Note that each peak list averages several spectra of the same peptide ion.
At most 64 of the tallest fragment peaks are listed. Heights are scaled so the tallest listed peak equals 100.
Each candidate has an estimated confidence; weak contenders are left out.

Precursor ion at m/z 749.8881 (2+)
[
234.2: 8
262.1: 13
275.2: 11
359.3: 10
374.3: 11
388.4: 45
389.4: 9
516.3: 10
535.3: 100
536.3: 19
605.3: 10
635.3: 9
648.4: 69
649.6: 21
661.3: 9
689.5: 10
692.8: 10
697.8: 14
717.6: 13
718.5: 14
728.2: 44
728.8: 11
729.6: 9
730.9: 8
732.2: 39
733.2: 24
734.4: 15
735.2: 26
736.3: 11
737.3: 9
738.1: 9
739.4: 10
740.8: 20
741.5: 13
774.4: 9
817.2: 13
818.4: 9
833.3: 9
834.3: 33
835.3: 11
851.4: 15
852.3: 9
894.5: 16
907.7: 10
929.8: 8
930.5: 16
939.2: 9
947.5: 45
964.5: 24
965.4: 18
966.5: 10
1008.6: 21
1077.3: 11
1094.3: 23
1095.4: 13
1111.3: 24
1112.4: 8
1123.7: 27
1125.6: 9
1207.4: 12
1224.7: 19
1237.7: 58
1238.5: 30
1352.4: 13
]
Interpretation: NFNDNFVLFLQK 99%
PTMs: none
Molecular formula: C71H103N17O19
Intensity explained: 57%
Bonds covered: 9 of 11
Protein: Cytochrome P450 1A2 (Cyp1a2, P04799)
Species: Rattus norvegicus
Order taken from the database: N1-F2, Q11-K12
Assigned peaks:
a2: 234.2
b2: 262.1
y2: 275.2
b3-17: 359.3
y6^2: 374.3
y3: 388.4
y3 M+1: 389.4
y4: 535.3
y4 M+1: 536.3
b5: 605.3
y5: 648.4
y5 M+1: 649.6
precursor-18^2: 740.8
b7-18: 833.3
b7-17: 834.3
b7-17 M+1: 835.3
b7: 851.4
b7 M+1: 852.3
y7: 894.5
b8-17: 947.5
b8: 964.5
b8 M+1: 965.4
y8: 1008.6
y9: 1123.7
b10: 1224.7
y10: 1237.7
y10 M+1: 1238.5

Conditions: The sample was sourced from Rattus norvegicus. For these spectra the fragmentation method was CID. Expect fragment mass errors of up to 0.5 m/z.